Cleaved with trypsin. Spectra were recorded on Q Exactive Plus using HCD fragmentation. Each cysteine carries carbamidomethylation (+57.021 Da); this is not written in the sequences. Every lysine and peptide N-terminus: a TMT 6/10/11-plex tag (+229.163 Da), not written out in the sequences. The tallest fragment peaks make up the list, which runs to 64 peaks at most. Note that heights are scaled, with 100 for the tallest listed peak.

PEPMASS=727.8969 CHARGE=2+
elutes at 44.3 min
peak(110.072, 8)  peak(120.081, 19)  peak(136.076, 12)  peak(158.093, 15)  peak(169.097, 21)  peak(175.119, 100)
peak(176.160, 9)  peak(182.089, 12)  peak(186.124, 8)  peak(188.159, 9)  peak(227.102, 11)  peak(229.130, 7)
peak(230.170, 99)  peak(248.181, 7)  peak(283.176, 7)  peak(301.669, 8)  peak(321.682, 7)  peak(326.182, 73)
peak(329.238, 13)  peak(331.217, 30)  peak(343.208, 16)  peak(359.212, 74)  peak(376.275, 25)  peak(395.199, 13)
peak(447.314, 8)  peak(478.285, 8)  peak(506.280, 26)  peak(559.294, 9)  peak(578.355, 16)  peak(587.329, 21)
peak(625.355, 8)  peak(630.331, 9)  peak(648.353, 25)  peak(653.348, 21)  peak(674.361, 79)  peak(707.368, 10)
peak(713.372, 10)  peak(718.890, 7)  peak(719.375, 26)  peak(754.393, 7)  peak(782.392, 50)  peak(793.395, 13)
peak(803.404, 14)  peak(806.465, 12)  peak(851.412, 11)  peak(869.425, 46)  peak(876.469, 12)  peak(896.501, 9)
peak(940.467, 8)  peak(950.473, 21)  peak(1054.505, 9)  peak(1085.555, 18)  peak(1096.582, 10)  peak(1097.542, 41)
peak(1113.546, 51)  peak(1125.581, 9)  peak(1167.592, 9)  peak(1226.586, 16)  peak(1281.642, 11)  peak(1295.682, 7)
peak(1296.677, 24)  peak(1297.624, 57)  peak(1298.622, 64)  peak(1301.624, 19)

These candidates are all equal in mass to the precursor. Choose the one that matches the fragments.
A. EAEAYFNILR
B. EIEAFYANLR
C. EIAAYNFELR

Answer: A (EAEAYFNILR). b and y ion matches: 10 for A, 4 for B and 4 for C.

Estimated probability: 0.99
Marked peaks: 175.119 -> y1; 896.501 -> y7; 1096.582 -> y9; 359.212 -> b1; 559.294 -> b3; 630.331 -> b4; 793.395 -> b5; 940.467 -> b6; 1054.505 -> b7; 1167.592 -> b8; 158.093 -> y1-17; 331.217 -> a1; 718.890 -> precursor-18^2; 120.081 -> Imm-F; 136.076 -> Imm-Y; 230.170 -> whole tag
Probable second peptide in the scan: EFFESPFPAR/2 at m/z 728.38, with 343.208 -> y3; 506.280 -> b2; 587.329 -> y5; 653.348 -> b3; 674.361 -> y6; 782.392 -> b4; 803.404 -> y7; 869.425 -> b5; 950.473 -> y8; 1097.542 -> y9; 1113.546 -> b7; 1281.642 -> b9